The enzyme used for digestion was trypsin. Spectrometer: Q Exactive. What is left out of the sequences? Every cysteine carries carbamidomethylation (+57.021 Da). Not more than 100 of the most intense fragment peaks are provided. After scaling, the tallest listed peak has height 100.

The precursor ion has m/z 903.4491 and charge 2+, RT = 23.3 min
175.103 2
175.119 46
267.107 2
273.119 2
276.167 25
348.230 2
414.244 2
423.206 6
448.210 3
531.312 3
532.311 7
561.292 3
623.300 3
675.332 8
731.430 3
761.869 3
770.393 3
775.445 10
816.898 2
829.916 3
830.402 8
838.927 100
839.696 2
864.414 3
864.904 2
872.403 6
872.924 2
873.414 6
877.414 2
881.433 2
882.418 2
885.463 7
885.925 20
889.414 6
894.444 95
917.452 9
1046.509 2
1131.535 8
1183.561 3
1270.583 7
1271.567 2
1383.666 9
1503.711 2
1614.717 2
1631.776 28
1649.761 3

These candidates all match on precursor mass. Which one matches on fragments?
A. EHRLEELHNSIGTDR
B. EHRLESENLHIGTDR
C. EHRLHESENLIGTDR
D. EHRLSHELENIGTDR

Answer D: EHRLSHELENIGTDR.

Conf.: secure
Peak labels: 175.119 -> y(1); 267.107 -> b(2); 273.119 -> y(2)-NH3; 423.206 -> b(3); 448.210 -> y(4); 561.292 -> y(5); 623.300 -> b(10)^2+; 675.332 -> y(6); 761.869 -> y(13)-NH3^2+; 770.393 -> y(13)^2+; 829.916 -> y(14)-H2O^2+; 830.402 -> y(14)-NH3^2+; 838.927 -> y(14)^2+; 872.403 -> b(7)-NH3; 873.414 -> b(7)-NH3 M+1; 889.414 -> b(7); 894.444 -> precursor-H2O^2+; 917.452 -> y(8); 1046.509 -> y(9); 1131.535 -> b(9); 1183.561 -> y(10); 1270.583 -> y(11); 1383.666 -> y(12); 1614.717 -> b(14)-NH3; 1631.776 -> b(14)